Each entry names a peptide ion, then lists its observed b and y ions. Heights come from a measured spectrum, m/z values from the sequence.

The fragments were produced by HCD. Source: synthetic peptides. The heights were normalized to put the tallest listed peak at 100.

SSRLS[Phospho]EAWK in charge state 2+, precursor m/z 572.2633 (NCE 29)
147.113	100	y1
331.172	15	b3
333.192	45	y2
404.229	26	y3
444.257	14	b4
499.211	5	b8^2+
533.272	13	y4
740.297	11	b6
811.335	54	b7
997.414	29	b8

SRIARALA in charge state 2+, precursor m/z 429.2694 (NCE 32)
203.139	14	y2
244.140	16	b2
292.685	47	b5^2+
328.204	21	b6^2+
357.224	5	b3
384.746	23	b7^2+
385.753	10	y7^2+
428.262	10	b4
430.277	14	y4
501.314	46	y5
614.398	100	y6

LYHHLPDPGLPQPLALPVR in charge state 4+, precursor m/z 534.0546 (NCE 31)
175.119	7	y1
186.124	3	y3^2+
274.187	1	y2
371.240	31	y3
383.253	28	y7^2+
414.214	3	b3
438.722	12	b7^2+
456.907	2	b12^3+
484.324	20	y4
495.808	2	y9^2+
515.759	58	b9^2+
551.273	7	b4
555.361	92	y5
572.301	100	b10^2+
620.827	14	b11^2+
664.357	20	b5
668.445	19	y6
684.857	31	b12^2+
733.383	1	b13^2+
765.498	81	y7
789.925	1	b14^2+
825.444	2	b15^2+
876.436	15	b7
990.609	1	y9
1030.510	14	b9
1143.595	24	b10

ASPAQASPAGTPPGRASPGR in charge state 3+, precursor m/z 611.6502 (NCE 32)
159.076	3	b2
175.119	3	y1
256.129	4	b3
327.166	6	b4
447.749	11	y9^2+
455.225	11	b5
498.273	1	y10^2+
526.262	4	b6
526.783	7	y11^2+
562.302	4	y12^2+
610.828	100	y13^2+
613.294	2	b7
654.344	78	y14^2+
689.863	87	y15^2+
753.892	55	y16^2+
781.384	3	b9
789.411	28	y17^2+
837.937	14	y18^2+
894.490	1	y9

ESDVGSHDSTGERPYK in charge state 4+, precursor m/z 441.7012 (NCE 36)
147.113	69	y1
282.169	6	y4^2+
310.176	14	y2
375.201	12	y6^2+
397.191	100	y10^3+
407.229	39	y3
425.725	20	y7^2+
426.202	32	y11^3+
445.209	71	y12^3+
469.241	31	y8^2+
478.232	7	y13^3+
526.754	69	y9^2+
563.330	31	y4
595.283	88	y10^2+
638.799	21	y11^2+
667.310	63	y12^2+
692.373	13	y5
716.844	7	y13^2+
749.394	93	y6
850.442	47	y7
937.474	89	y8
1052.501	93	y9

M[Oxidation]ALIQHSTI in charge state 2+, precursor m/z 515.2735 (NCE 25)
132.102	20	y1
219.080	100	b2
233.150	20	y2
320.182	4	y3
332.164	91	b3
349.695	4	y6^2+
355.686	8	b6^2+
399.202	21	b7^2+
406.237	9	y7^2+
445.248	17	b4
449.726	38	b8^2+
457.241	33	y4
573.307	7	b5
585.299	44	y5
698.383	100	y6
710.365	12	b6
797.397	13	b7
811.467	92	y7
882.504	25	y8
898.445	19	b8

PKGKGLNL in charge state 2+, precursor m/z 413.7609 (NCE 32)
132.102	25	y1
226.155	30	b2
246.145	23	y2
291.192	3	b6^2+
348.214	14	b7^2+
365.235	8	y7^2+
411.271	10	b4
468.293	5	b5
544.345	9	y5
581.377	39	b6
601.367	86	y6
695.420	15	b7
729.462	100	y7

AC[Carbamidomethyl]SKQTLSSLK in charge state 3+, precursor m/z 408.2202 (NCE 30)
147.113	52	y1
217.634	3	y4^2+
232.075	27	b2
260.197	26	y2
319.107	3	b3
338.658	7	b6^2+
347.229	24	y3
434.261	100	y4
447.202	3	b4
452.777	12	y8^2+
496.293	24	y9^2+
547.345	30	y5
575.261	10	b5
576.308	43	y10^2+
648.393	42	y6
676.308	29	b6
776.451	45	y7
904.546	3	y8

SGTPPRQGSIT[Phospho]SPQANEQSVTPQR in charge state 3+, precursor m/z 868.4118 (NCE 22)
400.230	4	y3
501.278	4	y4
677.839	6	y12^2+
687.378	2	y6
721.355	2	y13^2+
773.357	2	b15^2+
815.437	1	y7
830.378	2	b16^2+
868.427	100	b9
894.899	2	b17^2+
944.480	1	y8
958.929	2	b18^2+
1051.979	2	b20^2+
1058.522	1	y9
1102.503	2	b21^2+
1129.560	1	y10
1249.557	2	b12
1354.671	2	y12